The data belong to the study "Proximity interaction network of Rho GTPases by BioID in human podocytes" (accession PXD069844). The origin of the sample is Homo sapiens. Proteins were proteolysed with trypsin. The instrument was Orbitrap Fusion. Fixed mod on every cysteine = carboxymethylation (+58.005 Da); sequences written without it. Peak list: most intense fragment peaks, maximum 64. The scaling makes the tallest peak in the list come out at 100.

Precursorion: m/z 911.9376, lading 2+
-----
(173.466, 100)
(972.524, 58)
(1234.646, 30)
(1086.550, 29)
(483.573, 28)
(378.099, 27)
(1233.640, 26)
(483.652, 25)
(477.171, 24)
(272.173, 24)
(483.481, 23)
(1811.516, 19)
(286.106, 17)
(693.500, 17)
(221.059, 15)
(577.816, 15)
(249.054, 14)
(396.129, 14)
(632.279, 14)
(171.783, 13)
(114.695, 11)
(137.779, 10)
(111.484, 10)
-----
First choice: SCEVLFNPFDDIIPR (confidence 99%)
Bond coverage: 7 of 14 | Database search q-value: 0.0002 | Protein's organism: Homo sapiens | Neutral mass: 1821.861 Da | Stretches of unproven order: S1-C2, P8-I13, P14-R15
Fragment ions: a2 221.059 | b2 249.054 | y2 272.173 | b3 378.099 | b4 477.171 | y8 972.524 | y9 1086.550 | y10 1233.640 | y10 M+1 1234.646